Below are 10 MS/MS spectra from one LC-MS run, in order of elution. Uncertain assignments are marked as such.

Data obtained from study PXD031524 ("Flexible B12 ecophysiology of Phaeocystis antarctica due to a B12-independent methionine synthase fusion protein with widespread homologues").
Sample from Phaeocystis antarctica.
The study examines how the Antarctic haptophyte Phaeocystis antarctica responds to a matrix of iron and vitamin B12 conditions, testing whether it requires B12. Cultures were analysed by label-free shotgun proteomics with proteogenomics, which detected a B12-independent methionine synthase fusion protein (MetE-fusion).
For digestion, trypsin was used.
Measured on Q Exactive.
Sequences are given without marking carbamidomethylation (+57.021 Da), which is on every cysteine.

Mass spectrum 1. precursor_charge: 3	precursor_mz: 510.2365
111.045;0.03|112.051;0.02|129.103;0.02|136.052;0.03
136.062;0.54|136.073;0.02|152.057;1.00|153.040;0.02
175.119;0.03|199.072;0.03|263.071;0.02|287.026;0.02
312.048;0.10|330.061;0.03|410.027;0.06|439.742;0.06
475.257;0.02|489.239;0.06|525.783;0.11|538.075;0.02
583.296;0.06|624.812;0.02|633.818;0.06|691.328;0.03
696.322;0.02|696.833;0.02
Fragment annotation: 175.119 = y1 +R, 439.742 = y7²⁺, 475.257 = y8²⁺ +A, 525.783 = y9²⁺ +T, 583.296 = y10²⁺ +D, 633.818 = y11²⁺ +T, 691.328 = y12²⁺ +D, 263.071 = b2 +M(ox)D, 624.812 = y11-H2O²⁺, 199.072 = b2-CH4SO, 136.073 = Y immonium
Hits:
1. M(ox)DTDTAGPYSK(me3)ER: favoured, 80%

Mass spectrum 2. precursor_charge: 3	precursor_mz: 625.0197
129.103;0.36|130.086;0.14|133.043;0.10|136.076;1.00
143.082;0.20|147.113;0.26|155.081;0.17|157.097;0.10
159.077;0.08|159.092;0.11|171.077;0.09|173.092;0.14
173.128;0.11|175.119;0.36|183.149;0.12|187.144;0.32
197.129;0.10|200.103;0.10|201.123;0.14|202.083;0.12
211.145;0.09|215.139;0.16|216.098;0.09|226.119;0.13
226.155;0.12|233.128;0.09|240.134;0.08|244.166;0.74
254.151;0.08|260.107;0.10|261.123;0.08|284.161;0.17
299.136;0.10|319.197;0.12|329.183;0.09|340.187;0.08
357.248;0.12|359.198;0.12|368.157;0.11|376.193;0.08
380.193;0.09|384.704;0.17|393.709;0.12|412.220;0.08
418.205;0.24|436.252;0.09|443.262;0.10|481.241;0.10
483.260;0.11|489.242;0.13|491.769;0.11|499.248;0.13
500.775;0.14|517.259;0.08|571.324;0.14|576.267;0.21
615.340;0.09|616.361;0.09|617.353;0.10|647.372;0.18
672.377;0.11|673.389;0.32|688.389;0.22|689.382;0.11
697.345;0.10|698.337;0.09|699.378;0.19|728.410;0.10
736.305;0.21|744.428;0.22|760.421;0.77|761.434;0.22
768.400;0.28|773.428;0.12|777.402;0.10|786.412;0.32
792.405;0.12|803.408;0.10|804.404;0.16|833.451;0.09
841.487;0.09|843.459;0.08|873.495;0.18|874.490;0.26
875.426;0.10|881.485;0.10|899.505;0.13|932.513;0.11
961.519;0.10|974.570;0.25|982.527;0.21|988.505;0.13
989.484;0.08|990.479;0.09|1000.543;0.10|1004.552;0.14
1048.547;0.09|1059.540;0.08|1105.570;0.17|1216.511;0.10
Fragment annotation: 147.113 = y1 +K, 244.166 = y2 +P, 357.248 = y3 +L, 616.361 = y6 +AST, 673.389 = y7 +G, 760.421 = y8 +S, 173.092 = b2 +AT, 443.262 = b4 +NK(me2), 571.324 = b5 +Q, 699.378 = b6 +Q, 786.412 = b7 +S, 393.709 = b7²⁺, 899.505 = b8 +I, 1000.543 = b9 +T, 500.775 = b9²⁺, 129.103 = y1-H2O, 130.086 = y1-NH3, 226.155 = y2-H2O, 155.081 = b2-H2O, 768.400 = b7-H2O, 384.704 = b7-H2O²⁺, 881.485 = b8-H2O, 982.527 = b9-H2O, 491.769 = b9-H2O²⁺, 216.098 = int SGA, 329.183 = int QSI
Hits:
1. ATNK(me2)QQSITISGASTLPK: probable, 85%
Mods: dimethylation on K4; Molecular formula: C80H141N23O28; Theoretical neutral mass: 1872.0316 Da; Order not shown by the fragments: A1-T2, N3-K4, A13-T15

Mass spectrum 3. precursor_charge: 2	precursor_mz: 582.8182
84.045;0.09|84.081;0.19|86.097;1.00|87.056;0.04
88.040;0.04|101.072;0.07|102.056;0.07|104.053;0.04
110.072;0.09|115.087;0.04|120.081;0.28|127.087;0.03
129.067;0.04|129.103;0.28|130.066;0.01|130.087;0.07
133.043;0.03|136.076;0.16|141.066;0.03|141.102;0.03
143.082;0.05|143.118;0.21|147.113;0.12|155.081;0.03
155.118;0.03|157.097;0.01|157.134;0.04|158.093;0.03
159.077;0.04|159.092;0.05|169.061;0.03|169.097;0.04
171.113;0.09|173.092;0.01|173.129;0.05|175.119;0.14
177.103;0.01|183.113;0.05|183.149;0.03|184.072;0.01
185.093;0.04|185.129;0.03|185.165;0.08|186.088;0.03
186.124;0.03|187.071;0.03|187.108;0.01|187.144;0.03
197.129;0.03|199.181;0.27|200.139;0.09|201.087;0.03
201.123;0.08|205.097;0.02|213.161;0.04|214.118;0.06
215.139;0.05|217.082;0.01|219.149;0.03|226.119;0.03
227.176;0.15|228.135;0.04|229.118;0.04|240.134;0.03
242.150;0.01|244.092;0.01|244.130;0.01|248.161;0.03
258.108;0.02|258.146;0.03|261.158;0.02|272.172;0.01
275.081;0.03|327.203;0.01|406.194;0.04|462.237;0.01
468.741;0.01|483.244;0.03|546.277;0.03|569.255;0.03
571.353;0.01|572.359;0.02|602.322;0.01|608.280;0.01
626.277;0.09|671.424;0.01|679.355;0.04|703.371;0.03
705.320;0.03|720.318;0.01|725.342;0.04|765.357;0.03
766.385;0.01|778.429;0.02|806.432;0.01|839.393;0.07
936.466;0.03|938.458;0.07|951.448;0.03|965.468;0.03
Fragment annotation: 147.113 = y1 +K, 406.194 = y4 +GSD, 569.255 = y5 +Y, 626.277 = y6 +G, 725.342 = y7 +V, 839.393 = y8 +N, 938.458 = y9 +V, 227.176 = b2 +LL, 129.103 = y1-H2O, 130.087 = y1-NH3, 244.130 = y2-H2O, 199.181 = a2, 327.203 = int LVN, 84.081 = K-NH3 immonium, 86.097 = L/I immonium, 87.056 = N immonium, 88.040 = D immonium, 136.076 = Y immonium
Hits:
1. LLVNVGYGSDK: probable, 95%
Mods: none; Molecular formula: C52H85N13O17; Theoretical neutral mass: 1163.6186 Da; Peptide ends: one end was not made by the enzyme; Order not shown by the fragments: G8-D10

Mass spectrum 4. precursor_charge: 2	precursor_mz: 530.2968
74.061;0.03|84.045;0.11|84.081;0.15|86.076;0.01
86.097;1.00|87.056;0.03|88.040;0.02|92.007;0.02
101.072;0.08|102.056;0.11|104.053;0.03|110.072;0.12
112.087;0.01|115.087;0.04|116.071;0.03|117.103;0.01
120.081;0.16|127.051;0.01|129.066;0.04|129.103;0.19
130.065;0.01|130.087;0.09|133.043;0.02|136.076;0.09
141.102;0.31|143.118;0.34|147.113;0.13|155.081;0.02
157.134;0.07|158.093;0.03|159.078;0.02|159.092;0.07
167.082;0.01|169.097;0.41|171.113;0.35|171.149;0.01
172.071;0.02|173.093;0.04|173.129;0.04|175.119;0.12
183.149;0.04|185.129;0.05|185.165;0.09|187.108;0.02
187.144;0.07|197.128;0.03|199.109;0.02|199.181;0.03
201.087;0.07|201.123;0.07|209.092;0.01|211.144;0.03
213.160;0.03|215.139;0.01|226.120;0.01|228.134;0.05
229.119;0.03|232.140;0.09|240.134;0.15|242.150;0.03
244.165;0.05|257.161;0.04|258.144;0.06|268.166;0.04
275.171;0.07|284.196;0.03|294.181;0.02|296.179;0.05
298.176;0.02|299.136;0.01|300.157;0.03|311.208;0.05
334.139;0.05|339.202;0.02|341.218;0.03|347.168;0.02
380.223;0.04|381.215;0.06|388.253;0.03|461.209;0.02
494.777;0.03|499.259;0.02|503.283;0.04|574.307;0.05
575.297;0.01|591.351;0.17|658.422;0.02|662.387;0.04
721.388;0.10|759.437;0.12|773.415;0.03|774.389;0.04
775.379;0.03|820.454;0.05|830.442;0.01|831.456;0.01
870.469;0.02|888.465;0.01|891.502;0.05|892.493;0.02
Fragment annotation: 147.113 = y1 +K, 294.181 = y2 +F, 381.215 = y3 +S, 591.351 = y5 +PL, 296.179 = y5²⁺, 662.387 = y6 +A, 759.437 = y7 +P, 380.223 = y7²⁺, 171.113 = b2 +VA, 300.157 = b3 +E, 129.103 = y1-H2O, 130.087 = y1-NH3, 870.469 = y8-H2O, 143.118 = a2, 298.176 = int PLS, 84.045 = E-H2O immonium, 84.081 = K-NH3 immonium, 86.097 = L/I immonium, 102.056 = E immonium, 120.081 = F immonium
Hits:
1. VAEPAPLSFK picked at isotope +1: probable, 90%
Mods: none; Molecular formula: C50H79N11O14; Theoretical neutral mass: 1057.5808 Da; Order not shown by the fragments: V1-A2, P6-L7

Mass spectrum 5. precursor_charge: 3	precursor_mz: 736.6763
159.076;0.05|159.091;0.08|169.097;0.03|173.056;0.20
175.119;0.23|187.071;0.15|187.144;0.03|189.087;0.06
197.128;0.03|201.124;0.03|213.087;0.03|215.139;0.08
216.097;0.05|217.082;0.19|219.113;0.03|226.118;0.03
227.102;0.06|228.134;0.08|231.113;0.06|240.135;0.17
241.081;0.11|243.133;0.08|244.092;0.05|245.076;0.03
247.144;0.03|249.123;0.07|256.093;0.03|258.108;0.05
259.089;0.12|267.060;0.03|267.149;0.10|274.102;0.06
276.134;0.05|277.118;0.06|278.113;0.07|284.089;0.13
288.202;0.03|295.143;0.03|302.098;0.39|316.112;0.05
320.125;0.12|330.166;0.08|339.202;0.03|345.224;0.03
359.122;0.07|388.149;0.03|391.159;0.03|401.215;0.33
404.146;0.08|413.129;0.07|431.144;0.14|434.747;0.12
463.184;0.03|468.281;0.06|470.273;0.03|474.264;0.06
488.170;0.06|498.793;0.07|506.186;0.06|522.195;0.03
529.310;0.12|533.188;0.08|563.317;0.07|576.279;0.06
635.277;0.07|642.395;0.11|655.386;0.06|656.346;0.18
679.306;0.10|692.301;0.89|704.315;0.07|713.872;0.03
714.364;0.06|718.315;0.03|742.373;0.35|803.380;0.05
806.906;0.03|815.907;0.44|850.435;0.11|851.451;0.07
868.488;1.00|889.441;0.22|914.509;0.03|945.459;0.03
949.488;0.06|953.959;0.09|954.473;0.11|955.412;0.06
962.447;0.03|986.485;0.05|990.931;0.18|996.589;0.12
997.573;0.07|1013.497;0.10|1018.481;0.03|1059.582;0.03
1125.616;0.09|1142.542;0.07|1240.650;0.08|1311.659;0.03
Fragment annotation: 175.119 = y1 +R, 288.202 = y2 +L, 345.224 = y3 +G, 474.264 = y4 +E, 704.315 = y6 +DD, 803.380 = y7 +V, 1018.481 = y9 +SQ, 955.412 = y17²⁺, 990.931 = y18²⁺ +A, 228.134 = b2 +VQ, 159.091 = W immonium
Hits:
1. VQAGPSNQEWASQVDDEGLR + a sodium ion in place of a proton (+21.982 Da) (site open): uncertain, 40%

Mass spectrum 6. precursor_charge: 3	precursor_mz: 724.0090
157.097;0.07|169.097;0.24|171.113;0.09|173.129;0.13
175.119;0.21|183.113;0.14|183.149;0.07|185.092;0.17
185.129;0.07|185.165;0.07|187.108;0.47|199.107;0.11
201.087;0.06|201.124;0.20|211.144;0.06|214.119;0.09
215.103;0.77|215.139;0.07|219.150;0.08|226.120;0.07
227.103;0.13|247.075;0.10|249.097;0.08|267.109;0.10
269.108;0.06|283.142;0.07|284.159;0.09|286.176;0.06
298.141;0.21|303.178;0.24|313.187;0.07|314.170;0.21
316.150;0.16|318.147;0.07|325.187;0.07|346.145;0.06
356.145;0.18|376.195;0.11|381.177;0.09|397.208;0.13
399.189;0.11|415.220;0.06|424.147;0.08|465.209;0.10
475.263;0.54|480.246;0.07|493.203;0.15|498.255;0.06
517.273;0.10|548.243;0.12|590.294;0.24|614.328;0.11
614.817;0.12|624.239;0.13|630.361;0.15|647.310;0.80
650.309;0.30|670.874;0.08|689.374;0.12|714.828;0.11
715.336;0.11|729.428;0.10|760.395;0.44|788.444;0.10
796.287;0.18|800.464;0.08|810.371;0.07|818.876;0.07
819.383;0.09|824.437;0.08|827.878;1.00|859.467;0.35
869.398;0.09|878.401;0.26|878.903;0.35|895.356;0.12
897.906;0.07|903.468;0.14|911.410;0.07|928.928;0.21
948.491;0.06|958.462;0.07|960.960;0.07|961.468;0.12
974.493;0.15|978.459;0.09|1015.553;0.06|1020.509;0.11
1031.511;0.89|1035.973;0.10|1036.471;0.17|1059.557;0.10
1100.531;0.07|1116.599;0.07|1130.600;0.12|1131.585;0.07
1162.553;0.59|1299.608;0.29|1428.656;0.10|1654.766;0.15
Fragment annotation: 175.119 = y1 +R, 303.178 = y2 +Q, 517.273 = y4 +VD, 630.361 = y5 +I, 729.428 = y6 +V, 800.464 = y7 +A, 1015.553 = y10 +GSA
Hits:
1. GSM(ox)TTVFSPDDGSAAVIVDQR picked at isotope +1: favoured, 80%
2. GSMTTVFSP(ox)DDGSAAVIVDQR picked at isotope +1: outside chance, 10%
The site of the modification is ambiguous.

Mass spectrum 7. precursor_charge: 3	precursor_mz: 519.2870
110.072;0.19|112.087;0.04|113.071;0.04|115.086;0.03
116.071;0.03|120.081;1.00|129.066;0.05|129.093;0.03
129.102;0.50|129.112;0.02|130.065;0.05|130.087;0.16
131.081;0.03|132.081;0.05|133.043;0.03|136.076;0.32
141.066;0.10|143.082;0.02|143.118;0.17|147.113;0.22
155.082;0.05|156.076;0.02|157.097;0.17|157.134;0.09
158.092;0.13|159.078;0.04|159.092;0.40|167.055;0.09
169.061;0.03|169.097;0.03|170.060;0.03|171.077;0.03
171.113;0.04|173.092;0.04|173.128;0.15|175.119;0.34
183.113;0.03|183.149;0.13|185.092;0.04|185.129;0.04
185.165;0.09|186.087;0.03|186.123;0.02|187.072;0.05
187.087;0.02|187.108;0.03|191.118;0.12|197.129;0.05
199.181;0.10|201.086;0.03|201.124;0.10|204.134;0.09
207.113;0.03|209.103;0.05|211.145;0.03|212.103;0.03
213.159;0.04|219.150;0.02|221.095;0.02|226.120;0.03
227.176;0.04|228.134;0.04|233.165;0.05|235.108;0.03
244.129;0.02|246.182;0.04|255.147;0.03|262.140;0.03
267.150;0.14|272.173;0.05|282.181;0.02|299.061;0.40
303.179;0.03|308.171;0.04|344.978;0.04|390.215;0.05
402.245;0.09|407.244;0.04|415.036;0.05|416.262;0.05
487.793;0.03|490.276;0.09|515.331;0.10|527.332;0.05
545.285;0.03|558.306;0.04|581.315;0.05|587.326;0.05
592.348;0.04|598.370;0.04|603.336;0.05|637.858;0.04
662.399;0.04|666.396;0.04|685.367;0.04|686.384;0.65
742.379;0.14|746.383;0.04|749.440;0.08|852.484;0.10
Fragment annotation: 175.119 = y1 +R, 272.173 = y2 +P, 186.123 = y3²⁺ +V, 527.332 = y5 +GV, 598.370 = y6 +A, 581.315 = y11²⁺, 637.858 = y12²⁺ +I, 686.384 = y13²⁺ +P, 490.276 = y14³⁺ +P, 185.092 = b2 +SP, 158.092 = y1-NH3, 255.147 = y2-NH3, 157.097 = a2, 112.087 = R-NH3 immonium, 129.112 = R immonium
Hits:
1. SPPIEEVIAAGVVPR and a sodium ion in place of a proton (+21.982 Da), position not fixed by the fragments: probable, 90%

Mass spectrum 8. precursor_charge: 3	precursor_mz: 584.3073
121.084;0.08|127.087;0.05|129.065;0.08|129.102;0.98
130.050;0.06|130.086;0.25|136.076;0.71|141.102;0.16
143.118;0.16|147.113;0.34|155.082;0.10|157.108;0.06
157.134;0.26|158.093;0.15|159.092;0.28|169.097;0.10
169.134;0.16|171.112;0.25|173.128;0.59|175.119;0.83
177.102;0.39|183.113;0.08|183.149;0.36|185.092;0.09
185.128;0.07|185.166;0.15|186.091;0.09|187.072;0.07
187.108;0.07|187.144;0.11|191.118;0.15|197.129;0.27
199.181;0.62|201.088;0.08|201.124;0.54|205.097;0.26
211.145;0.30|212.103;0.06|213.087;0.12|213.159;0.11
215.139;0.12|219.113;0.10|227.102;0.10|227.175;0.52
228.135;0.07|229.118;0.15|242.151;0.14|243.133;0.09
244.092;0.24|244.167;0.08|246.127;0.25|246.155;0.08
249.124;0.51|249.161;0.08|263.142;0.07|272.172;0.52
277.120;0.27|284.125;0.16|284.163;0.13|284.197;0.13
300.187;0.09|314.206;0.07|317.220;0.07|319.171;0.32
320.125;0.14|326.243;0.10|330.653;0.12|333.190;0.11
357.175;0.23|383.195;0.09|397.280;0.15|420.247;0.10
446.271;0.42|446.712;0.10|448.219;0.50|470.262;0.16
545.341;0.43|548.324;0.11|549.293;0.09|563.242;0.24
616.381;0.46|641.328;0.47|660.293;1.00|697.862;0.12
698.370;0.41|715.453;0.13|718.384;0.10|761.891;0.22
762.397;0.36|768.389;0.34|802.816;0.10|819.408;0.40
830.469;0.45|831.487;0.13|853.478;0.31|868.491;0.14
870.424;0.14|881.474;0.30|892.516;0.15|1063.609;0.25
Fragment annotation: no assignments
Hits: not identified

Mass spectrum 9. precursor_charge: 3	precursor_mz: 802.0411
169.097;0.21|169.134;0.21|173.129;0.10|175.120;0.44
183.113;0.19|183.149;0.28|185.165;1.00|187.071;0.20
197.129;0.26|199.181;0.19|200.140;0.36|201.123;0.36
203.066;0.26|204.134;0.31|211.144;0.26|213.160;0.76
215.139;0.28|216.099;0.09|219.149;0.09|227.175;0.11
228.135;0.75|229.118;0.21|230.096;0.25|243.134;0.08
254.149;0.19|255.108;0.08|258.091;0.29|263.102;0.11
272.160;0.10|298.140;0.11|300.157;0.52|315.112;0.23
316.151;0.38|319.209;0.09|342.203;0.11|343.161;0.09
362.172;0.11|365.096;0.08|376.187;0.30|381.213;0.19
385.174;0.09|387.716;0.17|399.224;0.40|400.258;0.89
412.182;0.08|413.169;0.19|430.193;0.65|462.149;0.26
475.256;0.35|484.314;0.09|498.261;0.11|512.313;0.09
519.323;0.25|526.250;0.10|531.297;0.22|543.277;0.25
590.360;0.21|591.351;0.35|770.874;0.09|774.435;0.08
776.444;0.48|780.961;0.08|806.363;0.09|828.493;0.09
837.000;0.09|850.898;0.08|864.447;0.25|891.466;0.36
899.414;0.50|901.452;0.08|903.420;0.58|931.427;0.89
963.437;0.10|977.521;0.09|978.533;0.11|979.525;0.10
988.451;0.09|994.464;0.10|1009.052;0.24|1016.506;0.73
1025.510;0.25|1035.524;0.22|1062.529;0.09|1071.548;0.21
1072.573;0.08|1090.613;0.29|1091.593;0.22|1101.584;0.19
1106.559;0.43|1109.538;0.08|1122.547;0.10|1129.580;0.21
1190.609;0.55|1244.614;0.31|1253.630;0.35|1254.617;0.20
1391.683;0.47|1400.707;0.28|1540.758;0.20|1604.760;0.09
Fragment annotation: 1035.524 = y8, 1106.559 = y9 +A, 1253.630 = y10 +F, 1400.707 = y11 +F, 1604.760 = y13 +GM(ox), 931.427 = y15²⁺ +PC, 203.066 = b2 +SD, 316.151 = b3 +I, 430.193 = b4 +N, 543.277 = b5 +L, 200.140 = y3-NH3²⁺, 774.435 = y6-H2O, 387.716 = y6-H2O²⁺, 1540.758 = y13-CH4SO, 298.140 = b3-H2O, 412.182 = b4-H2O, 413.169 = b4-NH3, 526.250 = b5-NH3
Hits:
1. SDINLPCGM(ox)FFAQDW(diox)ASLRK: outside chance, 35%

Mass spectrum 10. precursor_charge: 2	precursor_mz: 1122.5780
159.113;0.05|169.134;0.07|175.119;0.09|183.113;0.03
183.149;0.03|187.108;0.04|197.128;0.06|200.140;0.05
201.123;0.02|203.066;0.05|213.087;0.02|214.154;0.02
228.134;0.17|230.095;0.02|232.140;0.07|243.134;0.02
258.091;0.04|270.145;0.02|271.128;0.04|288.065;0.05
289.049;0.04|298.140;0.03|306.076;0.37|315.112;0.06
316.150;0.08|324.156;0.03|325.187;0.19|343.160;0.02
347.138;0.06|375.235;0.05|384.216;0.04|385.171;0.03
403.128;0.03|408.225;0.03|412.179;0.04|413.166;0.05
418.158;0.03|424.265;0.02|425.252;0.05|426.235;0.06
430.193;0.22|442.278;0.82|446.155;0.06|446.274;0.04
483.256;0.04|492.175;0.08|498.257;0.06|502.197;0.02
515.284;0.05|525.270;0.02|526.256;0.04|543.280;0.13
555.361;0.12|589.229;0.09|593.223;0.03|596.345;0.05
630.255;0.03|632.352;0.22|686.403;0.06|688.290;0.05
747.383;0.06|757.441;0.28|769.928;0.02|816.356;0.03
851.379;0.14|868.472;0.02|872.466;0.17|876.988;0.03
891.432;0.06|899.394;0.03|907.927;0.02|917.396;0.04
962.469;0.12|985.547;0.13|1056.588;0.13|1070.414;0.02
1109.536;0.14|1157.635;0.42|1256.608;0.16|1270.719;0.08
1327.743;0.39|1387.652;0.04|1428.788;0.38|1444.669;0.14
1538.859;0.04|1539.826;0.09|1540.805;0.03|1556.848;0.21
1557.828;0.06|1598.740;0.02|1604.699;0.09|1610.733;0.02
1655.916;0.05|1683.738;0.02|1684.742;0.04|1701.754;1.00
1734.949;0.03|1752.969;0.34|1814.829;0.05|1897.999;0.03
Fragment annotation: no assignments
Hits: none found